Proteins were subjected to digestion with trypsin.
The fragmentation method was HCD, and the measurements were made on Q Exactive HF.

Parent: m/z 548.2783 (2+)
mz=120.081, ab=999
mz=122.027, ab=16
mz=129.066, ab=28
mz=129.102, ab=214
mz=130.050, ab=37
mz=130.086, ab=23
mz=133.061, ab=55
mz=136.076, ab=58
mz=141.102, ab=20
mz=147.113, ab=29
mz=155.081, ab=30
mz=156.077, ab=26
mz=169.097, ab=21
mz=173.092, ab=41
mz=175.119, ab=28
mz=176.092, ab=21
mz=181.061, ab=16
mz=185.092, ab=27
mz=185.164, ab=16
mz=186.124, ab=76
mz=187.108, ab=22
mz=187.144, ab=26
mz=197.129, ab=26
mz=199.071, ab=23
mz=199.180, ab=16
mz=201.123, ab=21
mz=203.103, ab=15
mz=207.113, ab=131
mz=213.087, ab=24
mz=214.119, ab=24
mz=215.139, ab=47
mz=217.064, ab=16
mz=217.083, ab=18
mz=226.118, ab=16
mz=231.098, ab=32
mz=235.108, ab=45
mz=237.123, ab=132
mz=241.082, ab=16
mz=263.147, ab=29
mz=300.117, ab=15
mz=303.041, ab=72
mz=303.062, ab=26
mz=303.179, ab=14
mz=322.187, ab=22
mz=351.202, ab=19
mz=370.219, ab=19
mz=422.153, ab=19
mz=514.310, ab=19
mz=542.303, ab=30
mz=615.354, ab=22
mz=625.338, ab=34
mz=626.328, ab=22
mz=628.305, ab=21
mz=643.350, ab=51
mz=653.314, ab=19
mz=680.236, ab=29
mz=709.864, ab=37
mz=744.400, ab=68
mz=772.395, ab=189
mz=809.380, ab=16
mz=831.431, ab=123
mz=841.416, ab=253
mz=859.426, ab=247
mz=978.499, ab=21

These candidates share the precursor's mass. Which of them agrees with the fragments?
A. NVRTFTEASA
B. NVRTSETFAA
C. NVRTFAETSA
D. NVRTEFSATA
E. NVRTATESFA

E - NVRTATESFA.

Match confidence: high
Peak annotations:
237.123 → y2
214.119 → b2
370.219 → b3
542.303 → b5
643.350 → b6
772.395 → b7
859.426 → b8
625.338 → b6-18
626.328 → b6-17
841.416 → b8-18
186.124 → a2
514.310 → a5
615.354 → a6
744.400 → a7
831.431 → a8
155.081 → int TA-18
173.092 → int TA
199.071 → int ES-18
203.103 → int TE-28
207.113 → int SF-28
213.087 → int TE-18
217.083 → int ES
231.098 → int TE
235.108 → int SF
120.081 → imm. F